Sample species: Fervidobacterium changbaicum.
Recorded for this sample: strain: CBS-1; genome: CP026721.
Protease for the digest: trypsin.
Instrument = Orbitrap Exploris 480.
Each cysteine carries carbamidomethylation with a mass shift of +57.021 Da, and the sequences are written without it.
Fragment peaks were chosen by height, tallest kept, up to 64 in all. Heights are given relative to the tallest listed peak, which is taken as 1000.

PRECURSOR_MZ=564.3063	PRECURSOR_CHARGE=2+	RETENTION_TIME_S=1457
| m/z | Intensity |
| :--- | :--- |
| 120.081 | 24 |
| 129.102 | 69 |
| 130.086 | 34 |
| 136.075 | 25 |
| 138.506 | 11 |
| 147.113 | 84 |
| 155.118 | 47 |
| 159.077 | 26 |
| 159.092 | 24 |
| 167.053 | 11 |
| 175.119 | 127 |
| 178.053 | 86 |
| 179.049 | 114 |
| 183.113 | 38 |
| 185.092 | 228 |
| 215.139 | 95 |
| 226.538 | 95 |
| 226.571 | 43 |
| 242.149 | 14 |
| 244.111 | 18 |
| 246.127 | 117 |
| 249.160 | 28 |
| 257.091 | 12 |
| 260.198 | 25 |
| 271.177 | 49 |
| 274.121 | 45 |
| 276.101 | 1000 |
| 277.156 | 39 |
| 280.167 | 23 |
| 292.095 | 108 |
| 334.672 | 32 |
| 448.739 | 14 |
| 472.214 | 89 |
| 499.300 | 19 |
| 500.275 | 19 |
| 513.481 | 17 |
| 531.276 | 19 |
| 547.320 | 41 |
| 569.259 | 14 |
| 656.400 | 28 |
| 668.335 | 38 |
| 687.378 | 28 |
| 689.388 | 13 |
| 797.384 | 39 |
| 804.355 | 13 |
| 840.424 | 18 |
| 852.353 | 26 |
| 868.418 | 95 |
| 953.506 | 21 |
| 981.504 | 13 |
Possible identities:
#1 READPVEAIK (near certain)
Elemental formula: C48H82N14O17 | Theoretical neutral mass: 1126.5982 Da | Matched intensity: 18% | Organism: Fervidobacterium changbaicum | Termini: one end was not made by the enzyme | Residues the ladder does not order: R1-D4
Annotation:
m/z 129.102: y1-H2O+
m/z 130.086: y1-NH3+
m/z 147.113: y1+
m/z 260.198: y2+
m/z 334.672: b6++
m/z 472.214: b4+
m/z 569.259: b5+
m/z 656.400: y6+
m/z 668.335: b6+
m/z 797.384: b7+
m/z 840.424: a8+
m/z 868.418: b8+
m/z 953.506: y9-H2O+
m/z 981.504: b9+